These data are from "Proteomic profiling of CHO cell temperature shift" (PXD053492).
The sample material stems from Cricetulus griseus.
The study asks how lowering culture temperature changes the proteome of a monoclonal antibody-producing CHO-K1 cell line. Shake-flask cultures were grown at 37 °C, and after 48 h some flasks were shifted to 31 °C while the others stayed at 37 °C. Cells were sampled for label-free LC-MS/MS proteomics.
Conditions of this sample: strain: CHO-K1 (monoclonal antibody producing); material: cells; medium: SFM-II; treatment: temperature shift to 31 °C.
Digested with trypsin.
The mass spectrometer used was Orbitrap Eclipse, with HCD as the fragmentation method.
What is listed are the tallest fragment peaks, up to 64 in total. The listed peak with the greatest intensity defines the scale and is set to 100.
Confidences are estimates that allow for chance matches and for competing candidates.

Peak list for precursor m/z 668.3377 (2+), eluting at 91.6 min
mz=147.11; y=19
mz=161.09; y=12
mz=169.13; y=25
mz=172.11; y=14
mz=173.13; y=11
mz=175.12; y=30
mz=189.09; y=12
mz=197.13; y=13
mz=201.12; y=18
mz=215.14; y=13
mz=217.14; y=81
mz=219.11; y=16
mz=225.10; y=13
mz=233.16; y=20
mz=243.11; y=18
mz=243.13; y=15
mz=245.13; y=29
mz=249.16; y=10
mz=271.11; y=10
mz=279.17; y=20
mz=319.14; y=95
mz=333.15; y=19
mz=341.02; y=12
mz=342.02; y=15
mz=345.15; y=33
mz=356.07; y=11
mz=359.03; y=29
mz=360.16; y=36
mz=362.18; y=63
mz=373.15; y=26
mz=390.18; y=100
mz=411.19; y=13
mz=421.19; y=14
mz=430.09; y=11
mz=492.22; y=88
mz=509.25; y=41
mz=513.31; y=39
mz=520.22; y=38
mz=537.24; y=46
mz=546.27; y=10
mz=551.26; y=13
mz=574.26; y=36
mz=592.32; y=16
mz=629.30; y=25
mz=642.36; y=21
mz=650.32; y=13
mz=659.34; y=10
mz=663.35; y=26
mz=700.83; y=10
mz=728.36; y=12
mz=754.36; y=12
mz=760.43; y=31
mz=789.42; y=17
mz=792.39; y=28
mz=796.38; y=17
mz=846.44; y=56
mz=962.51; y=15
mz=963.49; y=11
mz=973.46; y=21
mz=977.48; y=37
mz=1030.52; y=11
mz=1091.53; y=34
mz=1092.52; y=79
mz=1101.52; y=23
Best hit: LMEGLEAFAQAR
Confidence: highly likely, 90%
Chemical formula: C58H94N16O18S
Precursor error: -3.3 ppm
Cleavages seen: 6 of 11
Measured neutral mass: 1334.661 Da
Residues the ladder does not order: L1-M2, G4-L5, F8-A11
Fragment ions:
- y1+, 175.12
- a2+, 217.14
- b2+, 245.13
- y5+, 592.32
- precursor-H2O++, 659.34
- y6+, 663.35
- y7+, 792.39
- y9+, 962.51